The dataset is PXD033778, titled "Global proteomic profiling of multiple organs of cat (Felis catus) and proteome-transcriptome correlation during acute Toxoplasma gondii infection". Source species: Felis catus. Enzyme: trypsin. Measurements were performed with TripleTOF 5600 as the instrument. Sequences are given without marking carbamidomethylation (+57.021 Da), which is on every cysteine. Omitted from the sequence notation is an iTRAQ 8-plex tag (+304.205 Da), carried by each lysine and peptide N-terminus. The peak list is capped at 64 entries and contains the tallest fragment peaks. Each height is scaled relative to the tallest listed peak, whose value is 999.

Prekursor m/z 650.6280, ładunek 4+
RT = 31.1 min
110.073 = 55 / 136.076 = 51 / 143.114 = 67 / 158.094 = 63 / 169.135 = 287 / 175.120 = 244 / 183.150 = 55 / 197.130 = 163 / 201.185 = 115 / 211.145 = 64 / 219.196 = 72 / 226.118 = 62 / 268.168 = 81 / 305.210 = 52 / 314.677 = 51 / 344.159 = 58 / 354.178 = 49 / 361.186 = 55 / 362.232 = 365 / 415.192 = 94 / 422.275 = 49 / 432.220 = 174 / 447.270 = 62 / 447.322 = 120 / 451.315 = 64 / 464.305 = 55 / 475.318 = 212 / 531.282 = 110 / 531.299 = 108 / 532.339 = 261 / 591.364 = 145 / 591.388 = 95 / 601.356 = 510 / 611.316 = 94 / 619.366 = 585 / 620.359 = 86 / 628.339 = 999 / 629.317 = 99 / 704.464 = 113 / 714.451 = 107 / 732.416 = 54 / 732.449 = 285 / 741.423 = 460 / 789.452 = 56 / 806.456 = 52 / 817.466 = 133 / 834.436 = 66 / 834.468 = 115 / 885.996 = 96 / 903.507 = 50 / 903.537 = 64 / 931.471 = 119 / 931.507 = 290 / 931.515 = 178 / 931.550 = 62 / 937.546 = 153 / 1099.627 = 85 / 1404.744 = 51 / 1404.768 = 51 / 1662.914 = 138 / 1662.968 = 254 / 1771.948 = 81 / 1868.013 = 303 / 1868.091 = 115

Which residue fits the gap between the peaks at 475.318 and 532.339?
The gap is 57.021, which matches glycine (G), residue mass 57.021.

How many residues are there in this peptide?
Residues: 22.

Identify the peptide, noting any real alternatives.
{"GLGSLPPLRPQQNPVLPVAGER": 0.99}

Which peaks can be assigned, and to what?
y1 +R at 175.120, y3 +GE at 361.186, y4 +A at 432.220, y5 +V at 531.282, y6 +P at 628.339, y6 2+ at 314.677, y7 +L at 741.423, y9 +PV at 937.546, y13 at 1404.768, y16 2+ +PLR at 885.996, y17 +P at 1868.013, b1 +G at 362.232, b2 +L at 475.318, b3 +G at 532.339, b4 +S at 619.366, b5 +L at 732.449, b13 at 1662.968, y1-NH3 at 158.094, y3-NH3 at 344.159, y4-NH3 at 415.192, y6-NH3 at 611.316, b4-H2O at 601.356, b5-H2O at 714.451, a2 at 447.322, a5 at 704.464, int(PV-CO) at 169.135, int(LP-CO) at 183.150, int(PV) at 197.130, int(LP) at 211.145, int(PQ) at 226.118, int(PVA) at 268.168, int(PQQ) at 354.178, cleaved tag at 305.210

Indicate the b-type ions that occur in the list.
b1, b2, b3, b4, b5 and b13.

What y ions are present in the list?
y1, y3, y4, y5, y6, y7, y9, y13, y16 and y17.